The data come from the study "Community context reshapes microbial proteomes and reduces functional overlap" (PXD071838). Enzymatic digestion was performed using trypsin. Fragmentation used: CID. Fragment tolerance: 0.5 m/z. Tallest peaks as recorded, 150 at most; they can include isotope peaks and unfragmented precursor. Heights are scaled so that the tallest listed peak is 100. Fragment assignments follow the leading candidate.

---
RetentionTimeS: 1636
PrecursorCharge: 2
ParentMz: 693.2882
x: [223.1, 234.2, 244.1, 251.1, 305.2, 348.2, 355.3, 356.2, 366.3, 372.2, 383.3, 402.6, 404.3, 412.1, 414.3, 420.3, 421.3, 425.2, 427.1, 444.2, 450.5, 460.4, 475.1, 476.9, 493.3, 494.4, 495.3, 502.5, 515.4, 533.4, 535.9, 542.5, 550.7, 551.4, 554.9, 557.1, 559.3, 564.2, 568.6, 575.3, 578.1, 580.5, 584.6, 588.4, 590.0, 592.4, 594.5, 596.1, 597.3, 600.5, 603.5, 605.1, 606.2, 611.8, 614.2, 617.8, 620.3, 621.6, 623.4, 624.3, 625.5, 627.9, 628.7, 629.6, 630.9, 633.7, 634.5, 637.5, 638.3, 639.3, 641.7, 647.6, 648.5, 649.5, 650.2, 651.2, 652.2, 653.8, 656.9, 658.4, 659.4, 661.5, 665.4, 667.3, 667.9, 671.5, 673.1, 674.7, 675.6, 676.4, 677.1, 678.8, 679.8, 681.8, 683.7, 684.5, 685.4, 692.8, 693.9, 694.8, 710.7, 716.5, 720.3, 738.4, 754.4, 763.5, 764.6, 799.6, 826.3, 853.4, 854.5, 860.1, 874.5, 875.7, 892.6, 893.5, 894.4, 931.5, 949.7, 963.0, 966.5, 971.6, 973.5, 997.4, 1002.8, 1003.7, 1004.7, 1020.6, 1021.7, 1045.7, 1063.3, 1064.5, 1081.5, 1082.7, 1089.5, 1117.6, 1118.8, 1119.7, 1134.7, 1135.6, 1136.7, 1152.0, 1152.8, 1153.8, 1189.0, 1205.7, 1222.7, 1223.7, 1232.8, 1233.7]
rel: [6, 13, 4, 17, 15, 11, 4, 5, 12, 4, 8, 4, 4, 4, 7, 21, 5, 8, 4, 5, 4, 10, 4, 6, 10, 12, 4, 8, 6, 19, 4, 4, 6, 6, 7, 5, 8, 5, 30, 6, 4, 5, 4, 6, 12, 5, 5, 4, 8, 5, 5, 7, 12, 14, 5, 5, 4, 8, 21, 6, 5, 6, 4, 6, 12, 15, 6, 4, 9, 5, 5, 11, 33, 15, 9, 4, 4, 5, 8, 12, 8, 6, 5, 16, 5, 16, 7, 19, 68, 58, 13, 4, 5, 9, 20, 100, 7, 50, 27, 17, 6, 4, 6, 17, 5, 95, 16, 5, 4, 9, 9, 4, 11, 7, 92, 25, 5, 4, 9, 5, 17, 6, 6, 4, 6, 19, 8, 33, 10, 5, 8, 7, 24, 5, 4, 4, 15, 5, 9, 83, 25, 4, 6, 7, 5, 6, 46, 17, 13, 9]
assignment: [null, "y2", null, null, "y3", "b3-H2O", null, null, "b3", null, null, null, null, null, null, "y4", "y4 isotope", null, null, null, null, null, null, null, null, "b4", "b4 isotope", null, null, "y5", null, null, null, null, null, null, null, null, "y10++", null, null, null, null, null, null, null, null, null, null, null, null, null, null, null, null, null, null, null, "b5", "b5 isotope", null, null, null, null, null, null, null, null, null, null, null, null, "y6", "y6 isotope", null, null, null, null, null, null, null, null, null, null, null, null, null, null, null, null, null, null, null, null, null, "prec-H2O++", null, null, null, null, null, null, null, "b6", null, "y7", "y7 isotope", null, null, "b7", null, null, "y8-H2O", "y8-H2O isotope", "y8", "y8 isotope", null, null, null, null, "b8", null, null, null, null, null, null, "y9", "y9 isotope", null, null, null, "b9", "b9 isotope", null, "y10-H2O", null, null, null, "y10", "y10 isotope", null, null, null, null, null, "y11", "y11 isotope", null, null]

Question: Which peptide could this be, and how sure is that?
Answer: YSDQEDDLDASK
Assignment confidence: 0.99
Alternative assignments: nothing close

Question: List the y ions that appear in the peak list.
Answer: y2, y3, y4, y5, y6, y7, y8, y9, y10 and y11.

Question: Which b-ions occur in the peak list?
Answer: b3, b4, b5, b6, b7, b8 and b9.